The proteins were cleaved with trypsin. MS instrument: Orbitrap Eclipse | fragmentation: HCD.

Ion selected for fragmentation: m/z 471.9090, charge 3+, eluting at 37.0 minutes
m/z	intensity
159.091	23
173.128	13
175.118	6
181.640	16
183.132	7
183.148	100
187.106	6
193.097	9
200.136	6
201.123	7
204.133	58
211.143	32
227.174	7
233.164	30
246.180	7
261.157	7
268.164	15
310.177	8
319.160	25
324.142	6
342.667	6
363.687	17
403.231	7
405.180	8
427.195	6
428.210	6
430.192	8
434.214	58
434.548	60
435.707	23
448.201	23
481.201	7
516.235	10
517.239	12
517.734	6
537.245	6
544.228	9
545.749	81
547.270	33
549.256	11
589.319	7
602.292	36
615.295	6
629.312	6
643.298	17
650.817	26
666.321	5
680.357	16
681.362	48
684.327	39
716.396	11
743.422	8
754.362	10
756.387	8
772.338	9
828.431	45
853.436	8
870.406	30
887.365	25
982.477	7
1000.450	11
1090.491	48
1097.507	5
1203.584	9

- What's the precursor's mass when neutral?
  M = (m/z − 1.00728) × 3 = 1412.705 Da.

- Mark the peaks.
  204.133 (y2); 319.160 (y3); 448.201 (y4); 547.270 (y5); 684.327 (y6); 342.667 (y6(2+)); 870.406 (y7); 435.707 (y7(2+)); 517.239 (y8(2+)); 1090.491 (y9); 545.749 (y9(2+)); 1203.584 (y10); 602.292 (y10(2+)); 650.817 (y11(2+)); 434.214 (y11(3+)); 211.143 (b2); 187.106 (y2-NH3); 430.192 (y4-H2O); 666.321 (y6-H2O); 427.195 (y7-NH3(2+)); 183.148 (a2); 268.164 (int. PIG); 324.142 (int. WH); 481.201 (int. HVED); 544.228 (int. GYWH); 754.362 (int. PIGYWH); 159.091 (immonium W); 434.548 (y11(3+) 13C)

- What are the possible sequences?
  #1 IPIGYWHVEDGK	0.99